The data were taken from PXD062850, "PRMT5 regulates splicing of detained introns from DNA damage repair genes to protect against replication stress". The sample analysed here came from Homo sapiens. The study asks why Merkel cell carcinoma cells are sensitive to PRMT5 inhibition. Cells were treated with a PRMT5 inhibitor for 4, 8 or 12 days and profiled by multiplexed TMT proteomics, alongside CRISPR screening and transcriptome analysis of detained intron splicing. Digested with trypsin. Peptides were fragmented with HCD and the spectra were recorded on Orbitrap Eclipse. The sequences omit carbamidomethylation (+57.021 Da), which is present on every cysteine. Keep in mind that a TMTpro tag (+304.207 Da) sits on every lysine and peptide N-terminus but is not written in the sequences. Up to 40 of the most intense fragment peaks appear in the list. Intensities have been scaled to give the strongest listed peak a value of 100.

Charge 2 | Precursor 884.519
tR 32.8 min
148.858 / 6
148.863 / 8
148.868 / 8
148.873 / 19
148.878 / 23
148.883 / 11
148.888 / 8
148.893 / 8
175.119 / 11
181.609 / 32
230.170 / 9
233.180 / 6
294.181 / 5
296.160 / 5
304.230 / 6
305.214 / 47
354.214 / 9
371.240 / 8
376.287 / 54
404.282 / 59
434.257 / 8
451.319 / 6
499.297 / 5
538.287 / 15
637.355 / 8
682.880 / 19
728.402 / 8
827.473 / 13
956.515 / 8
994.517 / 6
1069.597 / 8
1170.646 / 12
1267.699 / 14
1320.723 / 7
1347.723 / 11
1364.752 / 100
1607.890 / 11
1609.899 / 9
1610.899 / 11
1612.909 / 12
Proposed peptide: VPPTLEVTQQPVR
Assignment confidence: secure
Lower-ranked matches: none found
Molecular formula: C73[13C]7H135N19[15N]2O23
Theoretical neutral mass: 1767.0215 Da
Share of listed intensity explained: 65%
Cleavages seen: 10 of 12
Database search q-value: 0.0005
Measured neutral mass: 1767.023 Da
Order not fixed by the main ion series: T8-Q9, P11-V12
Fragment matches: 175.119 y(1); 296.160 internal PPT; 305.214 cleaved tag; 354.214 y(3)-17; 371.240 y(3); 376.287 a(1); 404.282 b(1); 499.297 y(4); 538.287 internal PPTLE; 637.355 internal PPTLEV; 682.880 y(12)^2; 728.402 y(6); 827.473 y(7); 956.515 y(8); 1069.597 y(9); 1170.646 y(10); 1267.699 y(11); 1347.723 y(12)-17; 1364.752 y(12)